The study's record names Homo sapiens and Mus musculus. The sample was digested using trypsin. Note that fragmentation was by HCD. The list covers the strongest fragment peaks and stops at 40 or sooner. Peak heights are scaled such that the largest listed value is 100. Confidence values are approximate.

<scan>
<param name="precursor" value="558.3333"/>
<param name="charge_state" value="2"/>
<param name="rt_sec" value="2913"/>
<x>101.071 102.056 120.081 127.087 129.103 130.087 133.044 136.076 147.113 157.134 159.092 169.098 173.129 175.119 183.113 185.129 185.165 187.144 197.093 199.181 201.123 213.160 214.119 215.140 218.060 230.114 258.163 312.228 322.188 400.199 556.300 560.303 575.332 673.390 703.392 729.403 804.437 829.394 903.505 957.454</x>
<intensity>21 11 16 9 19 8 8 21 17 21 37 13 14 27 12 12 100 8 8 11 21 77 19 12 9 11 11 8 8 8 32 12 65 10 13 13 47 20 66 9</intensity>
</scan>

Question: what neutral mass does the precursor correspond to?
Result 1114.652 Da; calc: (m/z − 1.00728) × 2.

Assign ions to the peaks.
101.071 Imm-Q, 120.081 Imm-F, 173.129 internal VT-CO, 175.119 y1, 183.113 internal VT-H2O, 185.165 a2, 201.123 internal VT, 213.160 b2, 230.114 internal TQ, 312.228 b3, 575.332 y5, 703.392 y6, 804.437 y7, 903.505 y8

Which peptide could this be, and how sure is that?
VIVTQPGFVR - almost certain

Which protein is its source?
Placenta-specific gene 8 protein (Plac8, Q9JI48, Mus musculus), residues 7 to 16.

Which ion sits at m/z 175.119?
The m/z 175.119 peak is y1, meaning the last residue (R), charge 1+.

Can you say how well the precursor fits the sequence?
The calculated m/z equals 558.3322; accordingly, the error equals +1.9 ppm.

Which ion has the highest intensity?
Ion: a2. m/z: 185.165. Corresponds to the first 2 residues (VI), charge 1+, minus CO.